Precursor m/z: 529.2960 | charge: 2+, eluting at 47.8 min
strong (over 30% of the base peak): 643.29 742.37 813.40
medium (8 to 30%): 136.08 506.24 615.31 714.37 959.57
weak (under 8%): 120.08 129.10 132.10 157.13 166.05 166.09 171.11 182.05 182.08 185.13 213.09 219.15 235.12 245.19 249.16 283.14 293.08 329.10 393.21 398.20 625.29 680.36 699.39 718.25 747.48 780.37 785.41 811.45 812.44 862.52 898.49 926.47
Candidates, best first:
  RFSDHVALL, probability 99%
Modifications: none
From protein: ATP-dependent RNA helicase A (DHX9, Q08211)
Taxon: Homo sapiens
Precursor neutral mass: 1056.577 Da
Stretches of unproven order: R1-D4
Annotated peaks:
y1: 132.10
y2: 245.19
b4: 506.24
b5: 643.29
b6: 742.37
b7: 813.40
b5-H2O: 625.29
b7-H2O++: 398.20
a6: 714.37
a7: 785.41
internal-AL-CO: 157.13
internal-VA: 171.11
internal-AL: 185.13
immonium F: 120.08

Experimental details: Source organism: Homo sapiens. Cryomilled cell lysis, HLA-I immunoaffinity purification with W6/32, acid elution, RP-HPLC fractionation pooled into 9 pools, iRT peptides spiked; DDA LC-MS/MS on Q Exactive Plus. The sample: strain: C1R.B*35:01; material: B-lymphoblastoid cells; genotype: transfected with HLA-B*35:01; treatment: uninfected; extract: HLA class I peptides immunopurified with W6/32 antibody; fraction: pool 3. Digestion: none; peptides measured without protease treatment.